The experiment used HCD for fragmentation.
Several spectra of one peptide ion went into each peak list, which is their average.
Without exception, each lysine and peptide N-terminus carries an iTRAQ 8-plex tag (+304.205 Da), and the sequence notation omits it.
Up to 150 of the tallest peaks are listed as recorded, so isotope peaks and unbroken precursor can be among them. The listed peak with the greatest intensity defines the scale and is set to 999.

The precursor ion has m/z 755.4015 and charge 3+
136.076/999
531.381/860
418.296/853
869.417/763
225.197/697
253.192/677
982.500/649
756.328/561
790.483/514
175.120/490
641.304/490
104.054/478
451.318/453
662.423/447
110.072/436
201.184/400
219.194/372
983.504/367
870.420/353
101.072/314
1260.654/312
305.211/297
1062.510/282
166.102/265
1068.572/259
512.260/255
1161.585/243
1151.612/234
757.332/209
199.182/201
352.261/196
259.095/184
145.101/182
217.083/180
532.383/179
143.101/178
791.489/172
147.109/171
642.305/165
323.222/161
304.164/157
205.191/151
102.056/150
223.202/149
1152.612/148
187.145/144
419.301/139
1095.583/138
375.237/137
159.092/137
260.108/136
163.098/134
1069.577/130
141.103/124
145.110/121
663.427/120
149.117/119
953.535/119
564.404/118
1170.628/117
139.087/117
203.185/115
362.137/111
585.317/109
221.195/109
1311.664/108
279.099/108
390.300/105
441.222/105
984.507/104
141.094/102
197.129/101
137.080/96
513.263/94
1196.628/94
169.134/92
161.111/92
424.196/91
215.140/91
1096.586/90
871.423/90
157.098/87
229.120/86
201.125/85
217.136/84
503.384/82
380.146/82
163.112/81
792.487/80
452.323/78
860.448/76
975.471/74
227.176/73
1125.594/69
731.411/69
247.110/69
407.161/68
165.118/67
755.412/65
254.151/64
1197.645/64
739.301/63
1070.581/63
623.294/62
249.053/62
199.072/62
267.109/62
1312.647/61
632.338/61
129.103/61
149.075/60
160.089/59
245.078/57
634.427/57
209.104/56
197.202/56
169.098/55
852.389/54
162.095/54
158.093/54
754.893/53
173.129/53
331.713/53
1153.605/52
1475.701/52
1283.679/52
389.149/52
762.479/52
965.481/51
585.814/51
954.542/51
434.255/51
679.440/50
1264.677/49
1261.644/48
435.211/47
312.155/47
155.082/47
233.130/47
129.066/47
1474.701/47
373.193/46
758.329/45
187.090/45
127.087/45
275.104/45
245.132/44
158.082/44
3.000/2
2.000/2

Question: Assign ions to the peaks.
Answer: 175.12 (y1 +R), 304.16 (y2 +E), 441.22 (y3 +H), 512.26 (y4 +A), 641.30 (y5 +E), 869.42 (y7 +ID), 435.21 (y7(2+)), 982.50 (y8 +I), 1095.58 (y9 +I), 1196.63 (y10 +T), 1311.66 (y11 +D), 418.30 (b1 +L), 531.38 (b2 +L), 662.42 (b3 +M), 790.48 (b4 +Q), 953.54 (b5 +Y), 1068.57 (b6 +D), 158.09 (y1-NH3), 424.20 (y3-NH3), 623.29 (y5-H2O), 739.30 (y6-NH3), 852.39 (y7-NH3), 965.48 (y8-NH3), 1151.61 (b7-H2O), 390.30 (a1), 503.38 (a2), 634.43 (a3), 762.48 (a4), 755.41 (prec(3+)), 187.15 (int(TI-CO)), 197.13 (int(TI-H2O)), 199.07 (int(DT-H2O)), 199.18 (int(II-CO)), 201.13 (int(ID-CO)), 209.10 (int(AH)), 215.14 (int(TI)), 217.08 (int(DT)), 217.14 (int(LM-CO)), 227.18 (int(II)), 229.12 (int(ID)), 245.08 (int(DE)), 245.13 (int(LM)), 260.11 (int(MQ)), 267.11 (int(HE)), 279.10 (int(YD)), 362.14 (int(YDT-H2O)), 373.19 (int(LMQ)), 380.15 (int(YDT)), 407.16 (int(QYD)), 101.07 (Imm-Q), 102.06 (Imm-E), 104.05 (Imm-M), 110.07 (Imm-H), 136.08 (Imm-Y), 305.21 (intact tag), 137.08 (Imm-Y 13C), 419.30 (b1 13C), 513.26 (y4 13C), 532.38 (b2 13C), 642.31 (y5 13C), 663.43 (b3 13C), 791.49 (b4 13C), 792.49 (b4 13C2), 870.42 (y7 13C), 871.42 (y7 13C2), 954.54 (b5 13C), 983.50 (y8 13C), 984.51 (y8 13C2), 1069.58 (b6 13C), 1070.58 (b6 13C2), 1096.59 (y9 13C), 1152.61 (b7-H2O 13C), 1153.61 (b7-H2O 13C2), 1197.65 (y10 13C), 1312.65 (y11 13C)

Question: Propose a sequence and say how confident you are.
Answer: LLMQYDTIIIDEAHER
Confidence: 0.99
Alternative assignments: none in contention

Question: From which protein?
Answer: ATP-dependent RNA helicase HrpA (hrpA, P43329), residues 187 to 202.